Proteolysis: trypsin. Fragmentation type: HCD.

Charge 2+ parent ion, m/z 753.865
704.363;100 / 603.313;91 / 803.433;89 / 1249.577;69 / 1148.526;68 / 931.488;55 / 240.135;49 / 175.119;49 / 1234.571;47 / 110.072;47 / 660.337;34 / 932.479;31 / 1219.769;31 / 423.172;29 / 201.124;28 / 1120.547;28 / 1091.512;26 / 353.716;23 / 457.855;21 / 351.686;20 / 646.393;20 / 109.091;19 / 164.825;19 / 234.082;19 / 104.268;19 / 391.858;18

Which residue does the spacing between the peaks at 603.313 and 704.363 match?
The residue matching the gap of 101.050 is threonine (T), residue mass 101.048.

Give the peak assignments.
175.119 → y_1 +R
603.313 → y_5
704.363 → y_6 +T
803.433 → y_7 +V
931.488 → y_8 +Q
1091.512 → y_9 +C[+57.0215]
1148.526 → y_10 +G
1249.577 → y_11 +T
240.135 → b_3-H2O
201.124 → internal TV

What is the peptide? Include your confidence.
GTVTGC[+57.0215]QVTPTTER
Reliability: firm, 99%

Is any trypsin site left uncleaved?
No missed cleavages.